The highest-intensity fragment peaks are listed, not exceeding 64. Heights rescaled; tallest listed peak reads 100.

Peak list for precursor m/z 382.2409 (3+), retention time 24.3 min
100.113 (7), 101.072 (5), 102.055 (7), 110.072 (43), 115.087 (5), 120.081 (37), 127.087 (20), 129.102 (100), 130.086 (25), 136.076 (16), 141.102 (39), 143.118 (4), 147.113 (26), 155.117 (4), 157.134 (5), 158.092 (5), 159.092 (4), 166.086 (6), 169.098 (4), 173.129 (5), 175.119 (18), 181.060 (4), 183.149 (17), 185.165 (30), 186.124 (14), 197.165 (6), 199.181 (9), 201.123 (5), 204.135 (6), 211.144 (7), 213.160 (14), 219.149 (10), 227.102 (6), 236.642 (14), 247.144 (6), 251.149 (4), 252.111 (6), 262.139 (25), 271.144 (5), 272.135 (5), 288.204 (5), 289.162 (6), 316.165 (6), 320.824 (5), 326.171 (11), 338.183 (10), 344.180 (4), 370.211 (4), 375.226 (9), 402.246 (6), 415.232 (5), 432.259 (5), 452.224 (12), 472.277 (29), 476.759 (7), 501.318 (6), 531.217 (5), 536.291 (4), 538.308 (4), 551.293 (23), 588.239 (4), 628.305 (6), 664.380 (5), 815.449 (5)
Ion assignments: y1 +K at 147.113 | y2 +D at 262.139 | y3 +I at 375.226 | y4 +P at 472.277 | y4++ at 236.642 | b1 +[+57.0215]-K at 186.124 | b3 +FV at 432.259 | y1-H2O at 129.102 | y1-NH3 at 130.086 | b2-NH3 at 316.165 | b2-H2O++ at 158.092 | b3-NH3 at 415.232 | internal PID at 326.171 | immonium F at 120.081
Top candidate: [+57.0215]-KFVIKPIDK - 0.55; else K[+57.0215]FVIKPIDK - 0.35
These differ only in where the modification sits.

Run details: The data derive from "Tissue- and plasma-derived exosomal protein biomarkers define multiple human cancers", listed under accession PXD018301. Species in the dataset: Homo sapiens and Mus musculus. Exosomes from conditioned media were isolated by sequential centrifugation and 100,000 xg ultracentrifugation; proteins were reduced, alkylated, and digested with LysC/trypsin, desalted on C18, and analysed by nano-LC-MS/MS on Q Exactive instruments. The proteins underwent trypsin digestion. These are HCD spectra.